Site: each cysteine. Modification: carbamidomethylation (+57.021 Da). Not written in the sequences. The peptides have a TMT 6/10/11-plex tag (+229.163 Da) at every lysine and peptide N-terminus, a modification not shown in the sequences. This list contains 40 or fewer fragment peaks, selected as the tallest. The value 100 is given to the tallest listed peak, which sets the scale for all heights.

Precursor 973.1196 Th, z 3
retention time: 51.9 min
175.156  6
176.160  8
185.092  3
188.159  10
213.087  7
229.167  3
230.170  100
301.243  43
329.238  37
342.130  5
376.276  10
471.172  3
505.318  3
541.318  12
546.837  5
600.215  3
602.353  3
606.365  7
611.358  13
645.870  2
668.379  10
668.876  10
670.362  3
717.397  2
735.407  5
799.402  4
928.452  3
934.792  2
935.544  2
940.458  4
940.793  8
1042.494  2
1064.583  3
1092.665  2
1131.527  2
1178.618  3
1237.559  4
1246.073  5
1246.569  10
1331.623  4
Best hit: VPDEEENEES[Phospho]DNEKETEK (confident, 99%)
Mods: phosphorylation on S10 | Error: -0.0 ppm | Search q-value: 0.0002 | From protein: DNA topoisomerase 2-alpha (TOP2A, P11388) | Position in protein: 1097-1114 | Species: Homo sapiens | Precursor neutral mass: 2916.337 Da
Annotation: intact tag at 230.170, a1 at 301.243, b1 at 329.238, y6++ at 611.358, b3 at 541.318, y17-H3PO4++ isotope at 1246.569, y1 at 376.276, y7++ isotope at 668.876, y7++ at 668.379, precursor-H3PO4+++ isotope at 940.793, y3 at 606.365, int PD at 213.087, y5++ at 546.837, y4 at 735.407, y17-H3PO4++ at 1246.073, int PDE at 342.130, b5 at 799.402, precursor-H3PO4+++ at 940.458, y2 at 505.318, int PDEE at 471.172, b4 at 670.362, y6-H2O++ at 602.353, int PDEEE at 600.215, int PD-CO at 185.092, b6 at 928.452, b7 at 1042.494, y4-H2O at 717.397, y5 at 1092.665

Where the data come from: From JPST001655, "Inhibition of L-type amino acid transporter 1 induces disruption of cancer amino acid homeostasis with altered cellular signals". Sampled organism(s): Homo sapiens. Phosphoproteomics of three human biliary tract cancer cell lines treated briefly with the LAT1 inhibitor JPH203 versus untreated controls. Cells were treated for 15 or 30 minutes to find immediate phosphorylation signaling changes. The sample: material: biliary tract cancer cells; strain: KKU-100; time: 30 min; extract: Fe(III)-IMAC phosphopeptide enrichment. Proteins were subjected to digestion with trypsin. Mass spectrometer used: Q Exactive.